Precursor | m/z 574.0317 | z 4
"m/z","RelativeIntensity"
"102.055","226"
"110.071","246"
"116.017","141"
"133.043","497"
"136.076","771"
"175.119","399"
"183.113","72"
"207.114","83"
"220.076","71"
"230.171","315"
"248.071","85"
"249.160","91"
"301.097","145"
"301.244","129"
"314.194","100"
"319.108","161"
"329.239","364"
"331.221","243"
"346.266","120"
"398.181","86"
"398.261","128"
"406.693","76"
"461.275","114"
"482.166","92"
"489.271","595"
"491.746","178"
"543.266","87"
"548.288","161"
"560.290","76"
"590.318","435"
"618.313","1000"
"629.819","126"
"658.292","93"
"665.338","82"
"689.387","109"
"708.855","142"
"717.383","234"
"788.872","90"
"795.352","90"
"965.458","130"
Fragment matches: 175.119 (y1); 331.221 (y2); 560.290 (y4); 406.693 (y6^2+); 491.746 (y8^2+); 548.288 (y9^2+); 629.819 (y10^2+); 665.338 (y11^2+); 708.855 (y12^2+); 788.872 (y13^2+); 329.239 (b1); 489.271 (b2); 618.313 (b3); 717.383 (b4); 314.194 (y2-17); 543.266 (y4-17); 658.292 (y5-17); 795.352 (y6-17); 398.181 (y6-17^2+); 965.458 (y8-17); 301.244 (a1); 461.275 (a2); 590.318 (a3); 689.387 (a4); 220.076 (int. C[Carbamidomethyl]S-28); 248.071 (int. C[Carbamidomethyl]S); 301.097 (int. C[Carbamidomethyl]SA-18); 319.108 (int. C[Carbamidomethyl]SA); 482.166 (int. HDND); 102.055 (imm E); 110.071 (imm H); 133.043 (imm C(cam)); 136.076 (imm Y); 230.171 (tag ion)
Putative IDs: {"[TMT6plex]-VC[Carbamidomethyl]EVC[Carbamidomethyl]SAYLGLHDNDRR": "99%"}
Modifications: a TMT 6/10/11-plex tag on the N-terminus, carbamidomethylation on C2 and carbamidomethylation on C5
Matched intensity: 92%
Cleavages seen: 13 of 16
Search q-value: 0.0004
Precursor neutral mass: 2292.098 Da
Stretches of unproven order: G10-L11, H12-D13, N14-D15

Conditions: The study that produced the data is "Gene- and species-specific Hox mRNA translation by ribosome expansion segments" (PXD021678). Sample organism: Mus musculus. Recorded for this sample: strain: C3H/10T1/2; material: cell lysate; extract: 4xS1m aptamer RNA pulldown, RNase A eluate. Proteolysis: trypsin. How were the spectra acquired? On LTQ Orbitrap Elite, using HCD.